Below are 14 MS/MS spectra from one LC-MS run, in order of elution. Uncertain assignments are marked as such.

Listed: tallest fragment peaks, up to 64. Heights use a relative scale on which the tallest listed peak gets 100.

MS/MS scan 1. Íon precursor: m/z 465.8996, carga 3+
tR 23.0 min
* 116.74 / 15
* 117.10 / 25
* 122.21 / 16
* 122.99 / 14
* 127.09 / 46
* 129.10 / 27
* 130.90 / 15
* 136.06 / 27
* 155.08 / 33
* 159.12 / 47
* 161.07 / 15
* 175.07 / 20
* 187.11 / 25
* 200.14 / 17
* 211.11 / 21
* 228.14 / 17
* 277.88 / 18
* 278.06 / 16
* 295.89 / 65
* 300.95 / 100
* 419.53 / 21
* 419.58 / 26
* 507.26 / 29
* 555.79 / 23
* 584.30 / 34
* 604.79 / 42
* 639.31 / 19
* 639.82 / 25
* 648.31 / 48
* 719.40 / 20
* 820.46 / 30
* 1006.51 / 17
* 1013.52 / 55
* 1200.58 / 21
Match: VSSDDATSVKEEK isolated at M+1 [strong, 90%]
Calculated monoisotopic mass: 1393.6573 Da
Peak labels: 129.10: y1-H2O; 159.12: a2; 187.11: b2; 604.79: y11++; 639.31: y12-H2O++; 639.82: y12-H2O++ isotope; 648.31: y12++; 719.40: y6; 820.46: y7; 1006.51: y9

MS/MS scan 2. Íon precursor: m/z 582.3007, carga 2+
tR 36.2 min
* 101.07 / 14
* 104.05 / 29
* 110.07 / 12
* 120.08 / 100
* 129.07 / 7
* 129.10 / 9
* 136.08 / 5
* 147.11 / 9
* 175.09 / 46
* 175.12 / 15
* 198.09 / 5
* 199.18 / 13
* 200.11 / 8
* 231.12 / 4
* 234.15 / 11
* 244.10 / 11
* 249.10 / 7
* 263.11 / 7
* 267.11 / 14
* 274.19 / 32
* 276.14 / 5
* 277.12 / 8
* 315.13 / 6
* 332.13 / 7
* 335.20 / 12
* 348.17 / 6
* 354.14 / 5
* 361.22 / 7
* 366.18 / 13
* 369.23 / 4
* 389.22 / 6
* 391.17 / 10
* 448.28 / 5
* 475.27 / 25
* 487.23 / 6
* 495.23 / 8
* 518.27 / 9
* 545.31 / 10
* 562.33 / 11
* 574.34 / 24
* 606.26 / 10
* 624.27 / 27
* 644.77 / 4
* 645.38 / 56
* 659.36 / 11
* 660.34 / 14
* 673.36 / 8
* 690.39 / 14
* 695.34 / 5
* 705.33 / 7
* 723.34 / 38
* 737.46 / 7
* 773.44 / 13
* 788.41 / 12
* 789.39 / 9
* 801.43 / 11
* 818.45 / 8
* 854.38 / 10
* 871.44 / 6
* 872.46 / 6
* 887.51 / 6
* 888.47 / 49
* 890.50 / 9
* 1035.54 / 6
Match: GAFN(deam)QAVNSVR [very strong, 99%]
Calculated monoisotopic mass: 1162.5731 Da
Peak labels: 101.07: a2; 120.08: F immonium; 129.07: b2; 175.12: y1; 200.11: internal QA; 244.10: internal N(deam)Q; 263.11: internal FN(deam); 274.19: y2; 276.14: b3; 315.13: internal N(deam)QA; 361.22: y3; 391.17: b4; 475.27: y4; 518.27: y9++; 574.34: y5; 645.38: y6; 773.44: y7; 871.44: y8-NH3; 888.47: y8; 1035.54: y9

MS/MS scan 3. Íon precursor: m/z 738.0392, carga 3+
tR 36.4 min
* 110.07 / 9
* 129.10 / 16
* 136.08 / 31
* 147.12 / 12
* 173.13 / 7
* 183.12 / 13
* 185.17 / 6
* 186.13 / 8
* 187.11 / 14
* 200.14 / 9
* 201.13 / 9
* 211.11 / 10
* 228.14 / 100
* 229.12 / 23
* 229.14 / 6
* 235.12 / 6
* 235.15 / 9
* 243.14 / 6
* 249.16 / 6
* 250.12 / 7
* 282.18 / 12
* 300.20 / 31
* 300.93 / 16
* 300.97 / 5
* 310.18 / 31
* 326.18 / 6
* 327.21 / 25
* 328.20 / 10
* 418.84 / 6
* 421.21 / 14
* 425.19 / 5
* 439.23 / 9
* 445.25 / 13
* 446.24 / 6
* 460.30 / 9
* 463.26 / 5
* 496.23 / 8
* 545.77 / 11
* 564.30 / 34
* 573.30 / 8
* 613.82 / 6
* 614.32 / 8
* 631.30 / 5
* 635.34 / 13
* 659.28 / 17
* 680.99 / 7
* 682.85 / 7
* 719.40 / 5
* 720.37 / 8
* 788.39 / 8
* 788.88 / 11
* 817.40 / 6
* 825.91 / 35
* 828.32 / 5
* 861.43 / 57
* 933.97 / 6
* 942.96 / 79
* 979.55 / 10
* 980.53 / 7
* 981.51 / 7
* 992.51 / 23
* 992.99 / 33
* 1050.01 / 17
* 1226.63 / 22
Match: LNVYAGTEHPHAAQSPVEYK isolated at M+1 [weak, 50%]; else LN(deam)VYAGTEHPHAAQSPVEYK [very weak, 15%]
Peak labels, taking the likeliest candidate: 110.07: H immonium; 129.10: y1-H2O; 136.08: Y immonium; 147.12: y1; 200.14: a2; 201.13: internal VE-CO; 211.11: b2-NH3; 228.14: b2; 229.12: internal VE; 235.12: internal HP; 310.18: y2; 326.18: internal PVE; 327.21: b3; 421.21: y3-H2O; 439.23: y3; 613.82: y11++; 614.32: y11++ isotope; 635.34: y5; 788.39: y14-H2O++; 817.40: y15-NH3++; 825.91: y15++; 861.43: y16++; 933.97: y17-H2O++; 942.96: y17++; 992.51: y9; 1226.63: y11

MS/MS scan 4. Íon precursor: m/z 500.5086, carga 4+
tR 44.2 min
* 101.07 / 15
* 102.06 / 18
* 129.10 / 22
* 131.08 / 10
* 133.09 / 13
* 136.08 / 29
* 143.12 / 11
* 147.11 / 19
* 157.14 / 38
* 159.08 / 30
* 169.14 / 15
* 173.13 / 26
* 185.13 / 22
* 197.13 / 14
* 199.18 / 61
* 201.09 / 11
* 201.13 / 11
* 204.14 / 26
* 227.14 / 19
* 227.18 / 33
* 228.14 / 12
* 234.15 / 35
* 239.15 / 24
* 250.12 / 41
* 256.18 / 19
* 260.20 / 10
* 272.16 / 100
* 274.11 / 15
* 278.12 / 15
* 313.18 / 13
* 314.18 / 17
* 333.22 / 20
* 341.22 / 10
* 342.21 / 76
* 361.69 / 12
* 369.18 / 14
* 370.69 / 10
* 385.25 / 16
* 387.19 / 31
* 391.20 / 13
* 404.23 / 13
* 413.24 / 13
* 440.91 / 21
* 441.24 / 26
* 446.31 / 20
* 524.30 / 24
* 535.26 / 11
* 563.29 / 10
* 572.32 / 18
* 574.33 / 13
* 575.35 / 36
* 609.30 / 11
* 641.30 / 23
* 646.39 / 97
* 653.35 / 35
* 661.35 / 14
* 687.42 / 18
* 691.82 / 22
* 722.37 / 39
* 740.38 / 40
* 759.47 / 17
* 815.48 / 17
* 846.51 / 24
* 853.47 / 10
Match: LLNYITPDHVHVM(ox)MN(deam)GK [very weak, 35%]; else LLNYITPDHVHVMM(ox)N(deam)GK [very weak, 35%]
Peak labels, taking the likeliest candidate: 129.10: y1-H2O; 136.08: Y immonium; 147.11: y1; 199.18: a2; 204.14: y2; 227.18: b2; 341.22: b3; 535.26: y9++; 609.30: y11-CH4SO++; 641.30: y11++; 691.82: y12++; 815.48: b7

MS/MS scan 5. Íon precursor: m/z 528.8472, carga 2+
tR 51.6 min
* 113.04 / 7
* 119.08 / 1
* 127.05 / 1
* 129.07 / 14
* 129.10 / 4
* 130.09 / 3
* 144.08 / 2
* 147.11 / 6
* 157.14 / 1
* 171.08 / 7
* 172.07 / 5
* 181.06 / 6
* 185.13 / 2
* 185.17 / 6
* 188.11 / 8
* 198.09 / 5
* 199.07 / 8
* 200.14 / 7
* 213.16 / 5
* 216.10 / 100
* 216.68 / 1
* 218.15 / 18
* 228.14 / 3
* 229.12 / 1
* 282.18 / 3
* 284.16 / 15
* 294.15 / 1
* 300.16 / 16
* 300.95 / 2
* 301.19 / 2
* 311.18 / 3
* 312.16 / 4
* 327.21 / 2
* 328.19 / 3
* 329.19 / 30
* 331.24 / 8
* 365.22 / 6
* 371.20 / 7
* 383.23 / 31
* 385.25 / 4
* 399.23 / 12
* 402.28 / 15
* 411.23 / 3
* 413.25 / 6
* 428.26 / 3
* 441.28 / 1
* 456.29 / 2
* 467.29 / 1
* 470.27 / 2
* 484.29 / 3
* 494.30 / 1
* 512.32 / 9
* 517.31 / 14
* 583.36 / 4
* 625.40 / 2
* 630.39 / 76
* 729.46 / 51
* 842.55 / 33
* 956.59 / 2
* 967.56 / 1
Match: EVAVLRGIAK isolated at M+1 [moderate, 70%]
Peak labels: 129.10: y1-H2O; 130.09: y1-NH3; 147.11: y1; 200.14: y2-H2O; 218.15: y2; 229.12: b2; 300.16: b3; 331.24: y3; 399.23: b4; 494.30: b5-H2O; 512.32: b5

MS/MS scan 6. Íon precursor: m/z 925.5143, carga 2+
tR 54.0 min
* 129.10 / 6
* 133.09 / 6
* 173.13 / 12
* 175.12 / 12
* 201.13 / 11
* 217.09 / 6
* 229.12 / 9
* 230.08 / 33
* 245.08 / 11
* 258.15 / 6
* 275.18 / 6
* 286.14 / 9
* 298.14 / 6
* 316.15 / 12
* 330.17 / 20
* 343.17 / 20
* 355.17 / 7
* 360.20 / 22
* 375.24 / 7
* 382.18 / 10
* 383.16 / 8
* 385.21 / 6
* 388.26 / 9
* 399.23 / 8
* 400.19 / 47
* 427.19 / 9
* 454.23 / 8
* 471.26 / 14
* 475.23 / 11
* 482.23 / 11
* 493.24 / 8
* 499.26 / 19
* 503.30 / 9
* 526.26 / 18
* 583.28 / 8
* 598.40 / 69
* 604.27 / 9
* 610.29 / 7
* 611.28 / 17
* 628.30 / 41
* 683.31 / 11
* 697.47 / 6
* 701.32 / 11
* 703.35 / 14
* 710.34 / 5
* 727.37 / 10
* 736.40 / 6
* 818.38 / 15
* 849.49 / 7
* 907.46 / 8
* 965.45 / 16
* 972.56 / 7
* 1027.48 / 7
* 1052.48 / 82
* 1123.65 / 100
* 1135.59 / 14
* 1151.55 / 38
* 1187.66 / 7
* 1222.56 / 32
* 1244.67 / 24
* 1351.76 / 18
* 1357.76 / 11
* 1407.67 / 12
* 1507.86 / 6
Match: (cam)-GDLGVEVPAEEVPIIQK [very weak, 30%]; else GD(cam)LGVEVPAEEVPIIQK [very weak, 30%]
Peak labels, taking the likeliest candidate: 129.10: y1-H2O; 230.08: b2; 258.15: y2-NH3; 275.18: y2; 286.14: internal DLG; 298.14: internal PAE; 343.17: b3; 382.18: b4-H2O; 385.21: internal DLGV; 388.26: y3; 399.23: internal LGVE; 400.19: b4; 427.19: internal PAEE; 471.26: a5; 499.26: b5; 526.26: internal PAEEV; 598.40: y5; 610.29: b6-H2O; 628.30: b6; 697.47: y6; 727.37: b7; 1123.65: y10; 1351.76: y12; 1507.86: y14

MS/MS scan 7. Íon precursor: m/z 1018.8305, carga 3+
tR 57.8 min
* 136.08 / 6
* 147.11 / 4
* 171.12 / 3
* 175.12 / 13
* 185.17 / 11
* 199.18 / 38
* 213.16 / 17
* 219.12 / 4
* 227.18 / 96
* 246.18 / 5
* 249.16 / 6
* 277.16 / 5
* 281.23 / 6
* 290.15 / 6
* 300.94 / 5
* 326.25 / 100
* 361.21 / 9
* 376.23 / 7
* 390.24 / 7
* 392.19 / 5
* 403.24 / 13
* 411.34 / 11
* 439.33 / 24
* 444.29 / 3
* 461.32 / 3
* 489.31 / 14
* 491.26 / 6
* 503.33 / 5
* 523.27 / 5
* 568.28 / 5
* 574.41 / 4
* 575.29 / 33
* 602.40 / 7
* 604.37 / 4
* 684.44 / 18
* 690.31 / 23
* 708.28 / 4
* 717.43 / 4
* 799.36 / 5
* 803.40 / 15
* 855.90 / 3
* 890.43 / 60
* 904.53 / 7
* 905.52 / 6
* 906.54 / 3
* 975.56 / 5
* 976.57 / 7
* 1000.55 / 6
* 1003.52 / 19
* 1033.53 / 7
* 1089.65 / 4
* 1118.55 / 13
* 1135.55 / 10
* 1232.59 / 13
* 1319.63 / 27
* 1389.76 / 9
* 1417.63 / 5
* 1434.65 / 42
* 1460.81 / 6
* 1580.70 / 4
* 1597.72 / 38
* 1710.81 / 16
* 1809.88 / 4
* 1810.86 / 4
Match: AIAAGGNAVMLGSMLAGTDESPGDTEIYQGR isolated at M+2 [very weak, 20%]; else AIAAGGN(deam)AVMLGSMLAGTDESPGDTEIYQGR isolated at M+1 [very weak, 10%]
Peak labels, taking the likeliest candidate: 136.08: Y immonium; 175.12: y1; 523.27: y4; 568.28: y10++; 1135.55: y10

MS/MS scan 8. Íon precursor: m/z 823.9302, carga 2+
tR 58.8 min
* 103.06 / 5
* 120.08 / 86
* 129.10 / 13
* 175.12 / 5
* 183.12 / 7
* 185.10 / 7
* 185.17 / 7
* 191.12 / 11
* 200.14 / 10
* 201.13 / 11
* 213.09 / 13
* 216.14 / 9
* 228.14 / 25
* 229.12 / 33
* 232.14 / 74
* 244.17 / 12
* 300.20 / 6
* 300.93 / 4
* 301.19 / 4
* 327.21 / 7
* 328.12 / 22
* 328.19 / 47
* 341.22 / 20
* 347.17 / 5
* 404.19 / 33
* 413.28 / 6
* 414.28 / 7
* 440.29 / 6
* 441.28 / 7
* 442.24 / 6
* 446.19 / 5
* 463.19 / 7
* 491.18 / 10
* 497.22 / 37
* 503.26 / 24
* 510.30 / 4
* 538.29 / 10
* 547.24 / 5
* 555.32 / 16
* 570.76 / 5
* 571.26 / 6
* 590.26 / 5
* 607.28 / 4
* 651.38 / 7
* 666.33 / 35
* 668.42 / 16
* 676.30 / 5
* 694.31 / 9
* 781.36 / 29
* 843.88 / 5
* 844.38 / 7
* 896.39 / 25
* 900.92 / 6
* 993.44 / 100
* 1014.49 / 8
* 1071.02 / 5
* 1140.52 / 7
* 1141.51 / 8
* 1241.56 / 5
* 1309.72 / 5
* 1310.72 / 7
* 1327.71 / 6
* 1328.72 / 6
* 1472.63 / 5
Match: no peptide assigned

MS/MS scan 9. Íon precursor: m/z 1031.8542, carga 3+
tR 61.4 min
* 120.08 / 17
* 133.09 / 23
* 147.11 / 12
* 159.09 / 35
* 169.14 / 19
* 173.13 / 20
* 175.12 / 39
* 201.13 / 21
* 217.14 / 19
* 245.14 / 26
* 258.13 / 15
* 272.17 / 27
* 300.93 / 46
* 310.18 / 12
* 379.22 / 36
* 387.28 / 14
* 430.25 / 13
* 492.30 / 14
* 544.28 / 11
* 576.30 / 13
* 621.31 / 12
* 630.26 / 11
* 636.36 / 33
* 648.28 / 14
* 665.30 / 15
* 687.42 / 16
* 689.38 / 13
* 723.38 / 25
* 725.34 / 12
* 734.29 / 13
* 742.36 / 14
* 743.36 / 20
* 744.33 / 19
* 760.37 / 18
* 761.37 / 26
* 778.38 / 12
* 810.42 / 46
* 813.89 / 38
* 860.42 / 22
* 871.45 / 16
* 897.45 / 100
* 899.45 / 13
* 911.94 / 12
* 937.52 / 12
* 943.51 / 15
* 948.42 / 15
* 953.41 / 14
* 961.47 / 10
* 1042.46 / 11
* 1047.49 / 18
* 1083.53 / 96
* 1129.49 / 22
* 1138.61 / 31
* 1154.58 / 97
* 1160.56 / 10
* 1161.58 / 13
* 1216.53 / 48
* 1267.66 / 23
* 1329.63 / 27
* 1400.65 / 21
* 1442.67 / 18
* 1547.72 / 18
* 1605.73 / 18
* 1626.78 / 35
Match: STFNNTIVTLTDM(ox)QGNALAWSSSGSLGFR isolated at M+2 [strong, 85%]
Calculated monoisotopic mass: 3090.4717 Da
Protein: Small ribosomal subunit protein uS11 (rpsK, A0A1D2KGU2)
Peak labels: 120.08: F immonium; 159.09: W immonium; 173.13: internal VT-CO; 175.12: y1; 201.13: internal VT; 258.13: internal AW; 379.22: y3; 492.30: y4; 636.36: y6; 648.28: b6-NH3; 665.30: b6; 723.38: y7; 760.37: b7-H2O; 761.37: b7-H2O isotope; 778.38: b7; 810.42: y8; 860.42: b8-NH3; 897.45: y9; 961.47: b9-NH3; 1083.53: y10; 1154.58: y11; 1267.66: y12

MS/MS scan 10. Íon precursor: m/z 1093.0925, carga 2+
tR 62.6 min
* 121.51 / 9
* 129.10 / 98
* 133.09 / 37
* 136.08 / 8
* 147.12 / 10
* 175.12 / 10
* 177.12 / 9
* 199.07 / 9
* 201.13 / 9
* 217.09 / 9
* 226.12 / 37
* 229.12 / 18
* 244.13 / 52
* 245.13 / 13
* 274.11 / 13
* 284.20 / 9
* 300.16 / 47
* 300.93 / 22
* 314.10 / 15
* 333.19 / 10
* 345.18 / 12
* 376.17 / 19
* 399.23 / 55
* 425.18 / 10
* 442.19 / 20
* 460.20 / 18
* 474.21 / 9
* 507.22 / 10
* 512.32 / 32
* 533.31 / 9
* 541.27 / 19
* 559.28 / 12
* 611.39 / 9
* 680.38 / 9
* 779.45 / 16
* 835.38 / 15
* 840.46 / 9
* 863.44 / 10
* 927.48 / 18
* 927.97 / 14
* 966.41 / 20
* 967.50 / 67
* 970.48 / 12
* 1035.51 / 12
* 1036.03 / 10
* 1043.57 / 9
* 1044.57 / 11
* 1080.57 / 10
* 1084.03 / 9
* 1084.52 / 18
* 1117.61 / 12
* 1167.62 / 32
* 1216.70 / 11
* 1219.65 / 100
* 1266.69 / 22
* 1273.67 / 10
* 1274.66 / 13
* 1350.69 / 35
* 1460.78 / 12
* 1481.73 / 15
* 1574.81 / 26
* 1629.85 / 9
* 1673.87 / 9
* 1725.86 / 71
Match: DIAVLVNN(deam)EVTNATLEDIIK [strong, 85%]
Calculated monoisotopic mass: 2184.1525 Da
Protein: Phenylalanine--tRNA ligase beta subunit (pheT, A0A1D2L887)
Peak labels: 129.10: y1-H2O; 147.12: y1; 201.13: a2; 229.12: b2; 300.16: b3; 399.23: b4; 512.32: b5; 611.39: b6; 840.46: b8; 1117.61: y10; 1216.70: y11; 1460.78: y13; 1574.81: y14; 1673.87: y15

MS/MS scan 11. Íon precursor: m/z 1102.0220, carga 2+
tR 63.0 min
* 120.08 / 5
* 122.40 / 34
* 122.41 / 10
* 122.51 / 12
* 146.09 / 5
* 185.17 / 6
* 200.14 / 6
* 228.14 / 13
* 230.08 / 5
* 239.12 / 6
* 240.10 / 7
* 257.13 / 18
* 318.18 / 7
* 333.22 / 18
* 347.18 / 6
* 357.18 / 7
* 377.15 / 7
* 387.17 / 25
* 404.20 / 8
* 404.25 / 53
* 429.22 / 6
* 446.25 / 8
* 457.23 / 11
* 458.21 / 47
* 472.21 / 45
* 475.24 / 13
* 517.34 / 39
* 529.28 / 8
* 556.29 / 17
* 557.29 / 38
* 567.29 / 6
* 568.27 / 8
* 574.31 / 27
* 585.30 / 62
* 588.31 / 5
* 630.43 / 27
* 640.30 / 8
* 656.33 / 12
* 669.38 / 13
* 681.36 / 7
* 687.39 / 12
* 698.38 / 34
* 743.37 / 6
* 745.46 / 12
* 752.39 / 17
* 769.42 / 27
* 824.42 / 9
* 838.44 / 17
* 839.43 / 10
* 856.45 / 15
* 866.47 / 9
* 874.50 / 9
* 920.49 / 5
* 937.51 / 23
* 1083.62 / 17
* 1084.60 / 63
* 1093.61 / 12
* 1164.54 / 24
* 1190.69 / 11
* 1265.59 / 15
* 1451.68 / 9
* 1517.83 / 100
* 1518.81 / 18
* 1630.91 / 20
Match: none found

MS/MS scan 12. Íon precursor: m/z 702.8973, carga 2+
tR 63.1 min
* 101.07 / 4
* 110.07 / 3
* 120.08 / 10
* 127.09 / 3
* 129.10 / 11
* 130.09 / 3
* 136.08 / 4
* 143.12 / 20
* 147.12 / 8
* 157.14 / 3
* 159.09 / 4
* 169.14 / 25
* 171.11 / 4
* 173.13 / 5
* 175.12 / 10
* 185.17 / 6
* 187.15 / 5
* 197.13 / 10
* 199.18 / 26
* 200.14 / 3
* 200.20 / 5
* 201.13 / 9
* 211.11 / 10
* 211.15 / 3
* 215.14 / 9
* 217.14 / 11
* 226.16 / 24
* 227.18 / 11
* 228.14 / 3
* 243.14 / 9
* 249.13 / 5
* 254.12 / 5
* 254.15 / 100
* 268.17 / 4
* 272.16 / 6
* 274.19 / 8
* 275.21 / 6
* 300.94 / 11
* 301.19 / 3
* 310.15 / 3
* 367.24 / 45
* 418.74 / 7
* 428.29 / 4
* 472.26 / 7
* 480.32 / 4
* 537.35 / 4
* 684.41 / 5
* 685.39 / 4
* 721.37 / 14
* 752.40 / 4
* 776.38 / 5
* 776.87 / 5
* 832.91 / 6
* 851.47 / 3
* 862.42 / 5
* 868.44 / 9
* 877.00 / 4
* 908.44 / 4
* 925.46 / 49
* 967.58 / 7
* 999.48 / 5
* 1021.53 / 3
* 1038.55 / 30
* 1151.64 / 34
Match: (+26)-VQLIGFGNFEVR [strong, 90%]
Calculated monoisotopic mass: 1403.7561 Da
Peak labels: 101.07: Q immonium; 120.08: F immonium; 143.12: internal IG-CO; 171.11: internal IG; 175.12: y1; 199.18: internal LI-CO; 226.16: a2; 227.18: internal LI; 254.15: b2; 274.19: y2; 367.24: b3; 480.32: b4; 537.35: b5; 721.37: y6; 868.44: y7; 908.44: y8-NH3; 925.46: y8; 1021.53: y9-NH3; 1038.55: y9; 1151.64: y10

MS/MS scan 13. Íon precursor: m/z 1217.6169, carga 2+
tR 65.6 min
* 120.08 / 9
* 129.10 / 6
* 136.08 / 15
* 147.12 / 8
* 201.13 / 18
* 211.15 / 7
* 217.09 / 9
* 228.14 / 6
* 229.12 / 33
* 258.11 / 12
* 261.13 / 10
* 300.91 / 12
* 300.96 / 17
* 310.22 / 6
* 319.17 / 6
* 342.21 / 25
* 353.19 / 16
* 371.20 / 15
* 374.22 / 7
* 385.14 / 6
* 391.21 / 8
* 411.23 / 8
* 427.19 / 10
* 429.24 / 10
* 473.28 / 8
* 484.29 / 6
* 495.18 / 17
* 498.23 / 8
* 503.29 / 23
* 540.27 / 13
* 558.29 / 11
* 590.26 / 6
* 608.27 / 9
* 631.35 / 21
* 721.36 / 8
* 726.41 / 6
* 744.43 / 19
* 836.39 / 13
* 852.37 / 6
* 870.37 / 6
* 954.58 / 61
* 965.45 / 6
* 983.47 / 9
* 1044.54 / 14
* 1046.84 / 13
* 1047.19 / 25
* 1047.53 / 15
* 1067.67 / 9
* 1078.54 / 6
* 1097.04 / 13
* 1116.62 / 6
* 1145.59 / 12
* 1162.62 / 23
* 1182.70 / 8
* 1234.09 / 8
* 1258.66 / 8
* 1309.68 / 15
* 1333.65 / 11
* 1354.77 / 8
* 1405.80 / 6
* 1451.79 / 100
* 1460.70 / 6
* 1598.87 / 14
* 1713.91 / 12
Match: DLLSEYDFPGDDIPIIQGS(fo)ALK [strong, 85%]
Calculated monoisotopic mass: 2433.1951 Da
Protein: Elongation factor Tu (tuf, A0A1D2KGU1)
Peak labels: 120.08: F immonium; 129.10: y1-H2O; 136.08: Y immonium; 147.12: y1; 201.13: a2; 211.15: internal IP; 217.09: internal SE; 229.12: b2; 342.21: b3; 385.14: internal PGDD; 411.23: b4-H2O; 429.24: b4; 495.18: internal SEYD; 503.29: y5; 540.27: b5-H2O; 558.29: b5; 631.35: y6; 721.36: b6; 726.41: y14++; 744.43: y7; 836.39: b7; 954.58: y9; 965.45: b8-H2O; 983.47: b8; 1067.67: y10; 1182.70: y11; 1451.79: y14; 1598.87: y15; 1713.91: y16

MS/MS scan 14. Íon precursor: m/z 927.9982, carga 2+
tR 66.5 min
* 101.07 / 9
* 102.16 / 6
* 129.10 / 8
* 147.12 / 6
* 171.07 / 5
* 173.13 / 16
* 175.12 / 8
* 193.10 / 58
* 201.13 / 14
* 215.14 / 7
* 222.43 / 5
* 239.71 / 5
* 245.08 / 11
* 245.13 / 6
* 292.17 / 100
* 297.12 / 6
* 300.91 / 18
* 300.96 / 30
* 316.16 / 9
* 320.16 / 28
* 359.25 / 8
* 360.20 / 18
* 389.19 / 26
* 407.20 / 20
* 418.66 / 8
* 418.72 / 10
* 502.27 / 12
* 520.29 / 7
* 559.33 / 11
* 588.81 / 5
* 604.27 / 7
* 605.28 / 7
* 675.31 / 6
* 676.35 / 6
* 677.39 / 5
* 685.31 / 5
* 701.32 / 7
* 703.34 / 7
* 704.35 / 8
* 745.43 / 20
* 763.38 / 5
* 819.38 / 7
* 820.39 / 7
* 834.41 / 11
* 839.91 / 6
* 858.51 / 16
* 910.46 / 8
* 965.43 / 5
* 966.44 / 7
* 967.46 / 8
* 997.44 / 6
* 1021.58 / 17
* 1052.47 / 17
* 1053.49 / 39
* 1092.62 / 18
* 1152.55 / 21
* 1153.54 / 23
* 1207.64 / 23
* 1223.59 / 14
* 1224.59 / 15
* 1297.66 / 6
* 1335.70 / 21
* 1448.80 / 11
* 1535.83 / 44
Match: (cam)-YVSLQDAYLSVAEALR [moderate, 70%]
Peak labels: 101.07: Q immonium; 173.13: internal SL-CO; 175.12: y1; 193.10: a1; 201.13: internal SL; 292.17: a2; 320.16: b2; 359.25: y3; 389.19: b3-H2O; 407.20: b3; 502.27: b4-H2O; 520.29: b4; 559.33: y5; 745.43: y7; 763.38: b6; 834.41: b7; 858.51: y8; 1021.58: y9; 1092.62: y10; 1207.64: y11; 1335.70: y12; 1448.80: y13; 1535.83: y14

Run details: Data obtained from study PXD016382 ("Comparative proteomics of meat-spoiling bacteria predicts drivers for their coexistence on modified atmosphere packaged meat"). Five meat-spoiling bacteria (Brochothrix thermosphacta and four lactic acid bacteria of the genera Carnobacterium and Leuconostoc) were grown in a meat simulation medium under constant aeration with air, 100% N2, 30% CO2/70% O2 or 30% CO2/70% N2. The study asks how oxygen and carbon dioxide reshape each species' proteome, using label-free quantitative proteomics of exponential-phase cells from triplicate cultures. The proteins had been digested by trypsin. Acquired on Q Exactive HF-X with HCD.